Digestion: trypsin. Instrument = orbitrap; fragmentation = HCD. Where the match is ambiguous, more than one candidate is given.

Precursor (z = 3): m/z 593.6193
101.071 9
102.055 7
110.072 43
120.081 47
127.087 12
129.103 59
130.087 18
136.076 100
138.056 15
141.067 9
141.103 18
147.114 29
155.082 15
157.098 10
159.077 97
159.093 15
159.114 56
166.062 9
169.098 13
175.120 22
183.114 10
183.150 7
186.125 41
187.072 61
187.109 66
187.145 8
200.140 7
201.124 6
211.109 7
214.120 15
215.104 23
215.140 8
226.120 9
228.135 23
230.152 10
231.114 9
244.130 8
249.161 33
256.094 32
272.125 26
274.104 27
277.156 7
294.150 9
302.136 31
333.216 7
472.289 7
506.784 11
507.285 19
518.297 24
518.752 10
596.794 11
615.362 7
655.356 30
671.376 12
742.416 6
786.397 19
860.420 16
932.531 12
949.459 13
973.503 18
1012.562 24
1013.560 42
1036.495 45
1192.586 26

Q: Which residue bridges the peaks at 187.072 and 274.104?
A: For a gap of 87.032, the match is serine (S), with residue mass 87.032.

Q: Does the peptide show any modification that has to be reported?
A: No, none.

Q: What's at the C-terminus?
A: It is lysine (K).

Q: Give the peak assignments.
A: 147.114: y1, 333.216: y3, 518.297: y5, 655.356: y6, 786.397: y7, 949.459: y8, 1036.495: y9, 518.752: y9++, 1192.586: y11, 596.794: y11++, 187.072: b2, 274.104: b3, 129.103: y1-H2O, 130.087: y1-NH3, 256.094: b3-H2O, 159.077: a2, 157.098: int(VG), 159.114: int(SV-CO), 169.098: int(SV-H2O), 187.109: int(SV), 215.104: int(VD), 226.120: int(GVS-H2O), 244.130: int(GVS), 272.125: int(DVG), 302.136: int(SVD), 101.071: Imm-Q, 110.072: Imm-H, 136.076: Imm-Y

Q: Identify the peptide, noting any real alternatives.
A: DASVDVGVSYMHGQSVK
Reliability: very high, 99%

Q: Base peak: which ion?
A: m/z 136.076 is labelled Imm-Y, which refers to the immonium ion of tyrosine.

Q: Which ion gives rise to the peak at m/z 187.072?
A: m/z 187.072 = b2; the first 2 residues (DA), charge 1+.

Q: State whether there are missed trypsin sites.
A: No site was missed.